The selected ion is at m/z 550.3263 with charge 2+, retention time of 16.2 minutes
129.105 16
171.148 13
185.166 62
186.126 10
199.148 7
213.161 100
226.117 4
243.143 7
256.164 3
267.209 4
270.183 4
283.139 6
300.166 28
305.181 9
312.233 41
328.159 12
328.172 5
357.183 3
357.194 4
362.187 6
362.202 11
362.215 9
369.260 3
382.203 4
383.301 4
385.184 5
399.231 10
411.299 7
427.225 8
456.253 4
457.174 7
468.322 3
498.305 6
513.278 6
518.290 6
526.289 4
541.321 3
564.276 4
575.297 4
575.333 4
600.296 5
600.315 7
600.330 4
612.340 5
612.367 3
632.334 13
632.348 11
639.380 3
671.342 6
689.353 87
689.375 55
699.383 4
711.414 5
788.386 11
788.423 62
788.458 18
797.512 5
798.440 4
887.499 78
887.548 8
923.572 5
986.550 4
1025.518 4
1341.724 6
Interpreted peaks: y(3) 305.181 | y(4) 362.202 | y(6) 518.290 | y(7) 575.297 | y(8) 632.334 | y(9) 689.353 | y(10) 788.423 | y(11) 887.499 | y(12) 986.550 | b(2) 213.161 | b(3) 312.233 | b(4) 411.299 | b(5) 468.322 | b(8) 639.380 | b(11) 923.572 | y(9)-H2O 671.342 | a(2) 185.166 | a(4) 383.301 | prec-H2O(2+) 541.321 | int(GK) 186.126 | int(VVG) 256.164
Sequence: LVVVGGGGVGKSA
Conf.: near certain
Other contenders: n/a
Elemental formula: C48H86N14O15
Calculated mass: 1098.6397 Da
Mass error: -1.5 ppm
Explained intensity: 60%
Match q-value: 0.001
Order taken from the database: S12-A13

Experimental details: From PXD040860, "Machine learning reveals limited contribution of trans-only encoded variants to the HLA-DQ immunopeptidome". The biological source of the sample is Homo sapiens. Note that the peptides were measured with no protease digestion. The instrument in this experiment was TripleTOF 5600.